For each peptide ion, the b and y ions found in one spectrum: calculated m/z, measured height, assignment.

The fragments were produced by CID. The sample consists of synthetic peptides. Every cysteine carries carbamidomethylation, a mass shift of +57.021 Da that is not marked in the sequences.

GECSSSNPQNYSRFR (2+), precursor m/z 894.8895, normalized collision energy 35
MZ 322.187 INT 30 "y2";
MZ 347.102 INT 50 "b3";
MZ 434.134 INT 20 "b4";
MZ 485.746 INT 10 "y7(2+)";
MZ 521.166 INT 10 "b5";
MZ 534.273 INT 120 "y8(2+)";
MZ 565.320 INT 30 "y4";
MZ 591.294 INT 60 "y9(2+)";
MZ 634.810 INT 50 "y10(2+)";
MZ 678.326 INT 60 "y11(2+)";
MZ 722.241 INT 110 "b7";
MZ 728.384 INT 40 "y5";
MZ 801.858 INT 999 "y13(2+)";
MZ 807.834 INT 20 "b14(2+)";
MZ 819.294 INT 40 "b8";
MZ 842.427 INT 60 "y6";
MZ 866.379 INT 30 "y14(2+)";
MZ 947.352 INT 20 "b9";
MZ 1061.395 INT 20 "b10";
MZ 1067.538 INT 70 "y8";
MZ 1181.581 INT 10 "y9";
MZ 1224.459 INT 40 "b11";
MZ 1467.592 INT 60 "b13";
MZ 1614.660 INT 90 "b14"

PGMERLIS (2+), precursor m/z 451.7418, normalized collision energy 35
MZ 155.081 INT 60 "b2";
MZ 219.134 INT 250 "y2";
MZ 286.122 INT 90 "b3";
MZ 332.218 INT 20 "y3";
MZ 342.679 INT 310 "b6(2+)";
MZ 374.705 INT 40 "y6(2+)";
MZ 399.221 INT 999 "b7(2+)";
MZ 403.215 INT 50 "y7(2+)";
MZ 415.165 INT 60 "b4";
MZ 488.319 INT 80 "y4";
MZ 571.266 INT 70 "b5";
MZ 617.362 INT 110 "y5";
MZ 684.350 INT 210 "b6";
MZ 748.402 INT 140 "y6";
MZ 797.434 INT 60 "b7";
MZ 805.424 INT 220 "y7"

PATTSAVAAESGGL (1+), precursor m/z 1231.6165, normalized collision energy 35
MZ 371.193 INT 70 "b4";
MZ 458.225 INT 60 "b5";
MZ 529.262 INT 300 "b6";
MZ 533.257 INT 20 "y6";
MZ 604.294 INT 150 "y7";
MZ 628.330 INT 460 "b7";
MZ 699.367 INT 759 "b8";
MZ 703.362 INT 170 "y8";
MZ 770.404 INT 609 "b9";
MZ 774.399 INT 160 "y9";
MZ 861.431 INT 130 "y10";
MZ 899.447 INT 999 "b10";
MZ 962.479 INT 50 "y11";
MZ 986.479 INT 599 "b11";
MZ 1043.500 INT 799 "b12";
MZ 1063.527 INT 90 "y12";
MZ 1100.522 INT 549 "b13"

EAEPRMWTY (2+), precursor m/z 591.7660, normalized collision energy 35
MZ 182.081 INT 458 "y1";
MZ 201.087 INT 62 "b2";
MZ 283.129 INT 541 "y2";
MZ 292.145 INT 10 "b5(2+)";
MZ 330.130 INT 125 "b3";
MZ 357.666 INT 21 "b6(2+)";
MZ 427.182 INT 500 "b4";
MZ 450.705 INT 10 "b7(2+)";
MZ 469.208 INT 166 "y3";
MZ 491.726 INT 229 "y7(2+)";
MZ 501.229 INT 999 "b8(2+)";
MZ 527.245 INT 21 "y8(2+)";
MZ 583.283 INT 229 "b5";
MZ 600.249 INT 31 "y4";
MZ 714.324 INT 62 "b6";
MZ 756.350 INT 52 "y5";
MZ 853.403 INT 884 "y6";
MZ 900.403 INT 208 "b7";
MZ 982.445 INT 437 "y7";
MZ 1001.451 INT 364 "b8"